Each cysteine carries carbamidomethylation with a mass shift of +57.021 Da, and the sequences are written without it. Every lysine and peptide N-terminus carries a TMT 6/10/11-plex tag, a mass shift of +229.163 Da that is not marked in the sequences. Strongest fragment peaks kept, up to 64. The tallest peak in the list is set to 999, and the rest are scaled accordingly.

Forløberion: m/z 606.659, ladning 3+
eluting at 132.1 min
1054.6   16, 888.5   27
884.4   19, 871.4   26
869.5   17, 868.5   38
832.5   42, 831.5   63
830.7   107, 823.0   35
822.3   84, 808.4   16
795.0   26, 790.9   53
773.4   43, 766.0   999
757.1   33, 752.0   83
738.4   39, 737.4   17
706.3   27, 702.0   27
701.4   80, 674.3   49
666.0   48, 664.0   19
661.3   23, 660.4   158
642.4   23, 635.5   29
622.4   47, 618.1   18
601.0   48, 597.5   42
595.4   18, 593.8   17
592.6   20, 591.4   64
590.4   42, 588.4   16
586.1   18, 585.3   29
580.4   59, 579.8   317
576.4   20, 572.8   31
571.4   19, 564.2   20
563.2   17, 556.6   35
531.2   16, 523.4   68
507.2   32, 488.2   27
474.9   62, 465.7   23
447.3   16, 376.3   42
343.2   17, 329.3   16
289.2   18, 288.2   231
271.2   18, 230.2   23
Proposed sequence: LTSENRDVWAELR
How sure: 99%
PTMs: only the fixed ones | Elemental formula: C76[13C]4H129N22[15N]O25 | Theoretical neutral mass: 1816.9635 Da | Intensity explained: 58% | Backbone bonds with an ion: 9 of 12 | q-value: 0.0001 | Protein: Carnitine O-palmitoyltransferase 2, mitochondrial (Cpt2, P18886) | Taxon: Rattus norvegicus | Peptide ends: one end was not made by the enzyme
Marked peaks: [(288.2, "y2"), (488.2, "y4"), (674.3, "y5"), (773.4, "y6"), (888.5, "y7"), (579.8, "y9 2+"), (738.4, "y12 2+"), (660.4, "b4"), (465.7, "b6 2+"), (572.8, "b8 2+"), (666.0, "b9 2+"), (701.4, "b10 2+"), (766.0, "b11 2+"), (822.3, "b12 2+"), (642.4, "b4-H2O"), (661.3, "b4 13C")]

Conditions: Organism: Rattus norvegicus. Conditions of this sample: strain: Han Wistar (RjHan:WI); time: 12 weeks on diet; diet: CDAA and CSAA animals mixed in one TMT plex. Digestion enzyme: trypsin. Fragmentation by CID; spectra measured on Orbitrap Fusion Lumos. The fragment scans are low resolution (about ±0.5 m/z).